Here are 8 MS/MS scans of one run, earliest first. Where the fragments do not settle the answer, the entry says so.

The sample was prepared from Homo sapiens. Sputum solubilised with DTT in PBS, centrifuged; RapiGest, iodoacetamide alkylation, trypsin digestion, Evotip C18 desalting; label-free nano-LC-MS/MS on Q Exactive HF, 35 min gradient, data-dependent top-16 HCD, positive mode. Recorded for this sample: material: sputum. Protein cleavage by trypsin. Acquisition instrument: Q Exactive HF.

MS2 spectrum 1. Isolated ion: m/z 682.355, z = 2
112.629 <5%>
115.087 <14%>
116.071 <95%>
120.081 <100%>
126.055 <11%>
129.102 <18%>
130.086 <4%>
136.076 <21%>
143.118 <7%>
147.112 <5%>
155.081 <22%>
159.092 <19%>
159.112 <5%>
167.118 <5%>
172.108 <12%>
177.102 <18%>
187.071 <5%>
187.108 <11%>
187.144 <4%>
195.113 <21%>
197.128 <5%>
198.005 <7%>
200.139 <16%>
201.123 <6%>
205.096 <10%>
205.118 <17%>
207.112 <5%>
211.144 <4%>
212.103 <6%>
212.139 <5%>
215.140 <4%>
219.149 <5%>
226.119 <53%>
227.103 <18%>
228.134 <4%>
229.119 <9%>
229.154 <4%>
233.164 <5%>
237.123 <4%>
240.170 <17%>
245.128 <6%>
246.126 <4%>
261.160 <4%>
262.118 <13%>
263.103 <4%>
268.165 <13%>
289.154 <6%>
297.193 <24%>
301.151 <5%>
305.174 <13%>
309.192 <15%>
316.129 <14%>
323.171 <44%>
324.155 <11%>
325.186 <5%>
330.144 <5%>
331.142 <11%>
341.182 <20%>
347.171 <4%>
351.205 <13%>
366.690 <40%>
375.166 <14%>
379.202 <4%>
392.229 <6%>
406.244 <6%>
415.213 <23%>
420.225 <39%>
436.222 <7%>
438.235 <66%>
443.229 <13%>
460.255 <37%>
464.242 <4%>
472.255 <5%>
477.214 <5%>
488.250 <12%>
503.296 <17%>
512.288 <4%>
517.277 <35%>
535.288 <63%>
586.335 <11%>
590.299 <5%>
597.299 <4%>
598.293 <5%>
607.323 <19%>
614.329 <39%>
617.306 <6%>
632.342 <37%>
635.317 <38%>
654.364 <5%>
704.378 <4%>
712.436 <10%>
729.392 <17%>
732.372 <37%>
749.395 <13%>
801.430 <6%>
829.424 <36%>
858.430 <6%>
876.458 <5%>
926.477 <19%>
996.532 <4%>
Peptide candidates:
1) YGPGIFPPPPPQP (99%)
Ions assigned:
116.071: y1+
120.081: immonium F
136.076: immonium Y
212.103: internal GPG
226.119: y2-H2O+
227.103: y2-NH3+
268.165: internal PGI
323.171: y3-H2O+
324.155: y3-NH3+
325.186: internal GPGI
341.182: y3+
347.171: a4+
375.166: b4+
420.225: y4-H2O+
438.235: y4+
460.255: a5+
488.250: b5+
512.288: internal PGIFP
517.277: internal PPPPQ
535.288: y5+
607.323: a6+
614.329: internal PPPPPQ
617.306: b6-H2O+
632.342: y6+
635.317: b6+
704.378: a7+
729.392: y7+
732.372: b7+
801.430: a8+
829.424: b8+
876.458: y8+
926.477: b9+

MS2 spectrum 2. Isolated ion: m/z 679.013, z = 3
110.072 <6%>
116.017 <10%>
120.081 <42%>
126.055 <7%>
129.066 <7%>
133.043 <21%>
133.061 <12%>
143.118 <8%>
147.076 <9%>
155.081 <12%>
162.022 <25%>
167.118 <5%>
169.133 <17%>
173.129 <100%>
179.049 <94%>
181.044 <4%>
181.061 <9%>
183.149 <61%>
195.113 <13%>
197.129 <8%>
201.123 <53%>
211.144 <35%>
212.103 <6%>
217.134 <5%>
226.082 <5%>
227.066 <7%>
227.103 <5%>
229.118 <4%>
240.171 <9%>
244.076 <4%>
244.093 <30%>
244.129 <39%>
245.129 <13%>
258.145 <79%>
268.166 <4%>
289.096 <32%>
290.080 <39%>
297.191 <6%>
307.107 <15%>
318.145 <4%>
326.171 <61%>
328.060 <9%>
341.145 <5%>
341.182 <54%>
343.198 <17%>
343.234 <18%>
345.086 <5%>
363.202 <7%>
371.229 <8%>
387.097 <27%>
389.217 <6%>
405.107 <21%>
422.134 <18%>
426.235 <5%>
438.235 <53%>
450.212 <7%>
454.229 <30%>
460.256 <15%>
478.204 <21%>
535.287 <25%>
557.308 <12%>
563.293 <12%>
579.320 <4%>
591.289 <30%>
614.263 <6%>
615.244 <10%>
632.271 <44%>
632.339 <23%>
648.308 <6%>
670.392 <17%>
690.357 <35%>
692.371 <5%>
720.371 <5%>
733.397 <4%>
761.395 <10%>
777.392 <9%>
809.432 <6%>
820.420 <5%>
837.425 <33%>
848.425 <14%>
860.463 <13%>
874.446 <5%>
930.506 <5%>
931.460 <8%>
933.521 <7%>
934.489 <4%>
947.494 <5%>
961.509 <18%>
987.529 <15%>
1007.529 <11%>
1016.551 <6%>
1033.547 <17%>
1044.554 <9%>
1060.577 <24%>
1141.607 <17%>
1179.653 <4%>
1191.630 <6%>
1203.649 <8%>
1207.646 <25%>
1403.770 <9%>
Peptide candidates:
1) SLGLPENHIVFPVPIDQC(+57.02) (99%)
Ions assigned:
110.072: immonium H
120.081: immonium F
133.043: immonium C(cam)
173.129: a2+
179.049: y1+
201.123: b2+
258.145: b3+
268.166: internal GLP
289.096: y2-H2O+
290.080: y2-NH3+
307.107: y2+
326.171: internal PID
341.145: internal PEN
343.234: a4+
371.229: b4+
405.107: y3-NH3+
422.134: y3+
454.229: internal LPEN
478.204: internal PENH
579.320: b6-H2O+
591.289: internal PENHI
614.263: y5-H2O+
615.244: y5-NH3+
632.271: y5+
690.357: internal PENHIV
848.425: b8+
933.521: a9+
961.509: b9+
1060.577: b10+
1179.653: a11+
1207.646: b11+
1403.770: b13+

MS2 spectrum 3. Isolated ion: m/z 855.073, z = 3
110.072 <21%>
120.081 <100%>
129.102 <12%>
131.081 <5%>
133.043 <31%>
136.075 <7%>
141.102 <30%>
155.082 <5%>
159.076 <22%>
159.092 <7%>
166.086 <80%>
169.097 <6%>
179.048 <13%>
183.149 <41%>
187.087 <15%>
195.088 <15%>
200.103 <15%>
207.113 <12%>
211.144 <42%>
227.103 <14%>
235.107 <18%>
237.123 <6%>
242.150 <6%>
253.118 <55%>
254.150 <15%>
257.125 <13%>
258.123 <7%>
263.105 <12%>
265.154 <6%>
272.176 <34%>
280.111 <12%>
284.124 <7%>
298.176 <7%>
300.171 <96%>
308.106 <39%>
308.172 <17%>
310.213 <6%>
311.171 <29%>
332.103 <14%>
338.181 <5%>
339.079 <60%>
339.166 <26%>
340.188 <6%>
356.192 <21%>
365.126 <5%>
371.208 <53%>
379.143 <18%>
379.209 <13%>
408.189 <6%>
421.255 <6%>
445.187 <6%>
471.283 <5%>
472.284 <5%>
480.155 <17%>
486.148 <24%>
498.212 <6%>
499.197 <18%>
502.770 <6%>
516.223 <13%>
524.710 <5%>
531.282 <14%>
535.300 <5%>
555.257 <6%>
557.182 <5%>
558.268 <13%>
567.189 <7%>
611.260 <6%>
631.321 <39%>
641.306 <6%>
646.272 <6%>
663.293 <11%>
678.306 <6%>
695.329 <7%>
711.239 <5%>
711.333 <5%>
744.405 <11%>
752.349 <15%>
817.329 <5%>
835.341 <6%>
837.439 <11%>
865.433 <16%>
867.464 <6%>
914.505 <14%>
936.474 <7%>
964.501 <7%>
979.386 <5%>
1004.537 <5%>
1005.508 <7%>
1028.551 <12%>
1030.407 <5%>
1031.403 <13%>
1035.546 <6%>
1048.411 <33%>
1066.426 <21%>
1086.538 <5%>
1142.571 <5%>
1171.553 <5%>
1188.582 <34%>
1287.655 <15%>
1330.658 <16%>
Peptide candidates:
1) QAGVC(+57.02)FGDSGSPLVC(+57.02)NGLIHGIASF (99%)
Ions assigned:
110.072: immonium H
120.081: immonium F
133.043: immonium C(cam)
166.086: y1+
200.103: b2+
235.107: y2-H2O+
242.150: internal GIA
253.118: y2+
257.125: b3+
298.176: internal SPL
308.172: internal IHG
310.213: internal PLV
332.103: internal C(+57.02)NG
338.181: b4-H2O+
339.166: b4-NH3+
356.192: b4+
365.126: internal C(+57.02)FG
379.209: internal HGIA
421.255: internal GLIH
445.187: internal C(+57.02)NGL
480.155: internal C(+57.02)FGD
498.212: b5-H2O+
499.197: b5-NH3+
516.223: b5+
631.321: y6+
641.306: internal PLVC(+57.02)NG
646.272: b6-NH3+
663.293: b6+
744.405: y7+
817.329: b8-H2O+
835.341: b8+
914.505: y9+
979.386: b10+
1028.551: y10+
1048.411: b11-H2O+
1066.426: b11+
1171.553: y11-NH3+
1188.582: y11+
1287.655: y12+

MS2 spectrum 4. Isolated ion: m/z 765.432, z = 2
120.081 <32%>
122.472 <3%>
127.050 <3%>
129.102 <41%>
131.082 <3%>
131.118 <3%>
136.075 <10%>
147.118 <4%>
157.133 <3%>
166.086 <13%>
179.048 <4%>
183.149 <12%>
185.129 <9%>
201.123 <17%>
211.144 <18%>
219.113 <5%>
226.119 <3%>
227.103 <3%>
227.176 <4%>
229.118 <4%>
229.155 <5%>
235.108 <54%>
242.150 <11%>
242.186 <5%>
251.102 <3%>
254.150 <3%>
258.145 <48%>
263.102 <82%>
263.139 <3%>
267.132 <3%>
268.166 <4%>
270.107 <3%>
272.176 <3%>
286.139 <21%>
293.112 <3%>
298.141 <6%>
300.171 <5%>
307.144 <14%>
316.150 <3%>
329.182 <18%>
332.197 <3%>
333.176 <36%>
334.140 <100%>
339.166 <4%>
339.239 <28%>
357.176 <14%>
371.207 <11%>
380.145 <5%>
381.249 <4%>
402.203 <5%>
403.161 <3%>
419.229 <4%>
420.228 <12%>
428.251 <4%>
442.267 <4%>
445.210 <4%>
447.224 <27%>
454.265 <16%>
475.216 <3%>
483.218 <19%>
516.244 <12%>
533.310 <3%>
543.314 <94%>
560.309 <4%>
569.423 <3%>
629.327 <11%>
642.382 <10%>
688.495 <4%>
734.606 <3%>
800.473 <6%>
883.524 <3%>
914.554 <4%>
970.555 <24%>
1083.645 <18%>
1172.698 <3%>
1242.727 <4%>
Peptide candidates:
1) DFALLSLQVPLKDA (99%)
Ions assigned:
120.081: immonium F
157.133: internal AL-CO
183.149: internal PL-CO
185.129: internal AL
201.123: internal LS
211.144: internal PL
219.113: internal FA
227.176: internal LL
235.108: a2+
242.150: internal LQ
242.186: internal LK
263.102: b2+
316.150: y3-NH3+
329.182: internal SLQ
332.197: internal FAL
333.176: y3+
334.140: b3+
339.239: internal PLK
419.229: a4+
428.251: y4-H2O+
442.267: y8++
447.224: b4+
454.265: internal PLKD
543.314: y5+
560.309: b5+
629.327: b6-H2O+
642.382: y6+
883.524: y8+
970.555: y9+
1083.645: y10+

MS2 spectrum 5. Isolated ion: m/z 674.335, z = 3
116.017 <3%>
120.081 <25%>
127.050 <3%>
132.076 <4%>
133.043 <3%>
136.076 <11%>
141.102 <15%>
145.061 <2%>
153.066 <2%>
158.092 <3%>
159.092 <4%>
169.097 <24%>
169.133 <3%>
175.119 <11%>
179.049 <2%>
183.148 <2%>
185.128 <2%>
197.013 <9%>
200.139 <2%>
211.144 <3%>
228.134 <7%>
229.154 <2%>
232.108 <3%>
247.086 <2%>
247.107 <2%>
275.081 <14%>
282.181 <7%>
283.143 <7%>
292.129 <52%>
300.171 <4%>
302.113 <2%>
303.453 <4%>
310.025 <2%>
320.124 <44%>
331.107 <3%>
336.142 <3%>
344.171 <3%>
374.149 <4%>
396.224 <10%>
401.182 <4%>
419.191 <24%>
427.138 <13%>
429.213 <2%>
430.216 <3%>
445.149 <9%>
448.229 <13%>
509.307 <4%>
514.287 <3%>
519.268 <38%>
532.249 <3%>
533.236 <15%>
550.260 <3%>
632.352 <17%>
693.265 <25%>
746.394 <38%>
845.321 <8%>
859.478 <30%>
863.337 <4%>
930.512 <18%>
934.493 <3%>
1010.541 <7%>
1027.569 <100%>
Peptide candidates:
1) (+57.02)-DFVNC(+57.02)STLPALNLASWR (70%)
2) another sequence or form (30%)
Ions assigned:
120.081: immonium F
133.043: immonium C(cam)
141.102: internal PA-CO
145.061: a1+
158.092: y1-NH3+
159.092: immonium W
169.097: internal PA
175.119: y1+
183.148: internal LP-CO
185.128: internal AL
200.139: internal LN-CO
211.144: internal LP
228.134: internal LN
247.086: internal NC(+57.02)-CO
275.081: internal NC(+57.02)
282.181: internal LPA
292.129: a2+
302.113: b2-H2O+
320.124: b2+
344.171: y2-NH3+
374.149: internal VNC(+57.02)
396.224: internal PALN
401.182: b3-H2O+
419.191: b3+
430.216: y3-H2O+
448.229: y3+
509.307: internal PALNL
514.287: y9++
519.268: y4+
533.236: b4+
632.352: y5+
693.265: b5+
746.394: y6+
859.478: y7+
863.337: b7-H2O+
930.512: y8+
1010.541: y9-NH3+
1027.569: y9+

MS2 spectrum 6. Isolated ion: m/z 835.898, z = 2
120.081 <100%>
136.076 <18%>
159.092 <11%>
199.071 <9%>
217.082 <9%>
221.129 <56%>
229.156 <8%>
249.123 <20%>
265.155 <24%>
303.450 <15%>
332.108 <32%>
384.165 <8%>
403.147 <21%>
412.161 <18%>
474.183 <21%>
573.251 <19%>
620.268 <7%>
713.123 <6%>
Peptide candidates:
1) DTDAAVGDNIGYITFV (90%)
Ions assigned:
120.081: immonium F
136.076: immonium Y
199.071: b2-H2O+
217.082: b2+
221.129: internal TF-CO
249.123: internal TF
265.155: y2+
332.108: b3+
403.147: b4+
474.183: b5+
573.251: b6+

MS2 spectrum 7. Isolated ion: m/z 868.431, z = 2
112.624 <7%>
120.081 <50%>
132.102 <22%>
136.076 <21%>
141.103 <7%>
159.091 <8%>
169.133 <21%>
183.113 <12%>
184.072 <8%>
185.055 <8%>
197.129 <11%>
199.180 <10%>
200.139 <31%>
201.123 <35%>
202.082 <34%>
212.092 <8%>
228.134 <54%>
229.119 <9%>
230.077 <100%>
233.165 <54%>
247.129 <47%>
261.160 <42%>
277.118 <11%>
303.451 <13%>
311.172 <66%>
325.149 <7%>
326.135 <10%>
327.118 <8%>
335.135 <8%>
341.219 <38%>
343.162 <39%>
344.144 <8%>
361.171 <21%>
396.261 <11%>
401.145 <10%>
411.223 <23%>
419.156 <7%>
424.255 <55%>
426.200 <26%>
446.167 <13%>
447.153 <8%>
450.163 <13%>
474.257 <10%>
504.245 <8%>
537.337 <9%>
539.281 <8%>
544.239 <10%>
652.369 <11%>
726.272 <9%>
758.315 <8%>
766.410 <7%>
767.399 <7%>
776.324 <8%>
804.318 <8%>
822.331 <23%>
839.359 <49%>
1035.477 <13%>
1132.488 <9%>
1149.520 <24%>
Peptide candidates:
1) IFENGYDPVNLLNDI (99%)
Ions assigned:
120.081: immonium F
132.102: y1+
136.076: immonium Y
229.119: y2-H2O+
233.165: a2+
247.129: y2+
261.160: b2+
311.172: internal PVN
335.135: internal NGY
341.219: internal NLL
343.162: y3-H2O+
344.144: y3-NH3+
361.171: y3+
424.255: internal PVNL
426.200: internal DPVN
450.163: internal NGYD
474.257: y4+
504.245: b4+
537.337: internal PVNLL
544.239: b5-NH3+
822.331: b7-NH3+
839.359: b7+
1035.477: b9+
1132.488: b10-NH3+
1149.520: b10+

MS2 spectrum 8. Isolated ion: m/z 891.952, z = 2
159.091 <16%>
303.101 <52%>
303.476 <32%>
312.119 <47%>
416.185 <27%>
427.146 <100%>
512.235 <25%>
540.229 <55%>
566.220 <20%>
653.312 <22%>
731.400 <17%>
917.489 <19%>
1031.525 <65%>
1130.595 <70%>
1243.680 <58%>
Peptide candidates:
1) VN(-17.03)DDIIVNWVNETLR (70%)
2) another sequence or form (30%)
Ions assigned:
159.091: immonium W
312.119: b3+
427.146: b4+
512.235: a5+
540.229: b5+
653.312: b6+
731.400: y6+
917.489: y7+
1031.525: y8+
1130.595: y9+
1243.680: y10+